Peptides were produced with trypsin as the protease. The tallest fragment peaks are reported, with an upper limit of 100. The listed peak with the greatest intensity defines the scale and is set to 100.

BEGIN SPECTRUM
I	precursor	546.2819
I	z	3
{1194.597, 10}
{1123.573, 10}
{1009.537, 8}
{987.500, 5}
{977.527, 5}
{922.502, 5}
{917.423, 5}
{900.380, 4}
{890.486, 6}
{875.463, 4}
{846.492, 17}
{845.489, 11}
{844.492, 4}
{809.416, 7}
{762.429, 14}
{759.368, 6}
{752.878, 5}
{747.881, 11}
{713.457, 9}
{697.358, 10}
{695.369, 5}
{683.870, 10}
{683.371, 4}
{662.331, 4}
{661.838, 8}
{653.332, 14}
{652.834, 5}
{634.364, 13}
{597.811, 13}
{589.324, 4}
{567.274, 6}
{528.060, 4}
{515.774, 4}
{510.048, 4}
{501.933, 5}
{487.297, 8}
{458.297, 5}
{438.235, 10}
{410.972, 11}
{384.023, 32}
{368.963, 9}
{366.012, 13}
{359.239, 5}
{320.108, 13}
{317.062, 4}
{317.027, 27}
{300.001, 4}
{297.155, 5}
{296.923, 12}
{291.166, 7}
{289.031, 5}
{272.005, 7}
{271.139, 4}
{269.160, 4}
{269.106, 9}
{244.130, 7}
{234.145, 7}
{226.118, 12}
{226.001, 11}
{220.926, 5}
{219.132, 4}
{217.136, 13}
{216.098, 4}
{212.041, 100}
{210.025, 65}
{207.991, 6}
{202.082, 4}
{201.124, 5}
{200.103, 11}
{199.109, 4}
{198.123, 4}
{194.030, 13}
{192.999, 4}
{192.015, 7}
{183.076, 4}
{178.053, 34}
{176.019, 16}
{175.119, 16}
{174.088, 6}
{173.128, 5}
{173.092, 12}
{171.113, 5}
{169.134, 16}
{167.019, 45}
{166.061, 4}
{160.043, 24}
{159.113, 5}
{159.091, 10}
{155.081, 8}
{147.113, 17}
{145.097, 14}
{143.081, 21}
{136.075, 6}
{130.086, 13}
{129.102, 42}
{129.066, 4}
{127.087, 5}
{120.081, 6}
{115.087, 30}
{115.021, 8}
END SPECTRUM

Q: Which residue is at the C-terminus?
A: K (lysine).

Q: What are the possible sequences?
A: AATAQANSLNKEFGSK (secure)

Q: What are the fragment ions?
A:
mz,ion
129.102,y1-H2O
115.087,a2
143.081,b2
147.113,y1
653.332,y12-NH3^2
597.811,y11^2
130.086,y1-NH3
226.118,b3-H2O
747.881,y14^2
697.358,y13^2
1123.573,y10
438.235,y4
661.838,y12^2
1009.537,y9
234.145,y2
809.416,y7
291.166,y3
244.130,b3
567.274,y5
120.081,immonium F
695.369,y6
297.155,b4-H2O
652.834,y12-H2O^2
922.502,y8
271.139,internal AQA